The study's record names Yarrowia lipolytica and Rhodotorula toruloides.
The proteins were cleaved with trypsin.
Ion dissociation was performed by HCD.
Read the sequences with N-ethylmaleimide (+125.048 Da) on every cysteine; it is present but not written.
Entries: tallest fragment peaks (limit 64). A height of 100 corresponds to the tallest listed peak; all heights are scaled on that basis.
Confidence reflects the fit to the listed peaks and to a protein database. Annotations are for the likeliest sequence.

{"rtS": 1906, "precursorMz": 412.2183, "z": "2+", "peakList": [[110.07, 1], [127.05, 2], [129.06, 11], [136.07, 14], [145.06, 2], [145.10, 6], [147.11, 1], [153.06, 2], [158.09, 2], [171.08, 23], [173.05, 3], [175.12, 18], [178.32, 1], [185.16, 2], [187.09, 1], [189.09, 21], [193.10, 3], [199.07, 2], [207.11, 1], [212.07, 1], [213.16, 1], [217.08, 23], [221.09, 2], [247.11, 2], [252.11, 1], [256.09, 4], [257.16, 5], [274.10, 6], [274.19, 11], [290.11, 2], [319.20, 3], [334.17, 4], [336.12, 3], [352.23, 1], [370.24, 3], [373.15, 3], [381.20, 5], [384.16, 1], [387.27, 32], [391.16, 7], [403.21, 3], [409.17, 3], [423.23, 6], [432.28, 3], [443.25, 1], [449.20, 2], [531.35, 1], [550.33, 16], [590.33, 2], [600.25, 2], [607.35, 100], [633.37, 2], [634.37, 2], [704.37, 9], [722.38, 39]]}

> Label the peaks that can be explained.
175.12 = y1+ | 274.19 = y2+ | 387.27 = y3+ | 550.33 = y4+ | 607.35 = y5+ | 722.38 = y6+ | 217.08 = b2+ | 274.10 = b3+ | 158.09 = y1-NH3+ | 257.16 = y2-NH3+ | 370.24 = y3-NH3+ | 590.33 = y5-NH3+ | 704.37 = y6-H2O+ | 199.07 = b2-H2O+ | 256.09 = b3-H2O+ | 189.09 = a2+ | 403.21 = prec-H2O++ | 145.06 = int(DG-CO) | 173.05 = int(DG) | 185.16 = int(LV-CO) | 193.10 = int(GY-CO) | 213.16 = int(LV) | 221.09 = int(GY) | 334.17 = int(GYL) | 336.12 = int(DGY) | 449.20 = int(DGYL) | 136.07 = imm Y

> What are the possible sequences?
#1 TDGYLVR - 0.99

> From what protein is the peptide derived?
Small ribosomal subunit protein eS1 (RPS1, A0A511K9V3, Rhodotorula toruloides), residues 1113 to 1119.

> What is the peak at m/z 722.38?
m/z 722.38 is identified as y6+, representing the last 6 residues (DGYLVR), charge 1+.